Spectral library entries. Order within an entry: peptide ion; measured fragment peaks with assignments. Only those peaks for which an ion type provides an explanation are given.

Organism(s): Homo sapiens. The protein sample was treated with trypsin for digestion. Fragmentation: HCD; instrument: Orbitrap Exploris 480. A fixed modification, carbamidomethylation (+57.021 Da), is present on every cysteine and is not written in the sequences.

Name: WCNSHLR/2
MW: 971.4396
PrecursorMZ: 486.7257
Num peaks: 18
133.042 2 C(cam) immonium
158.092 3 y1-NH3+
159.091 100 W immonium
175.118 26 y1+
288.202 12 y2+
319.122 5 a2+
347.117 5 b2+
408.234 2 y3-NH3+
425.259 9 y3+
478.213 5 precursor-NH3++
499.167 2 int. CNSH
512.292 13 y4+
609.309 6 y5-NH3+
626.335 47 y5+
668.219 3 b5-NH3+
768.350 2 y6-H2O+
769.341 8 y6-NH3+
786.365 57 y6+
Confidence in the match: almost certain, 99%

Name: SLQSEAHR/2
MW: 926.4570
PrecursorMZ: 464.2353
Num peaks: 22
158.092 1 y1-NH3+
173.128 100 a2+
175.118 19 y1+
198.087 2 int. QS-H2O
201.123 16 b2+
216.097 1 int. QS
242.150 4 int. LQ
295.151 2 y2-NH3+
312.176 8 y2+
329.181 3 b3+
355.171 1 y6-H2O++
355.664 3 y6-NH3++
366.188 2 y3-NH3+
383.214 15 y3+
494.244 2 y4-H2O+
512.255 11 y4+
581.274 2 y5-H2O+
582.263 2 y5-NH3+
599.287 54 y5+
709.333 9 y6-H2O+
710.320 19 y6-NH3+
727.345 49 y6+
Confidence in the match: almost certain, 99%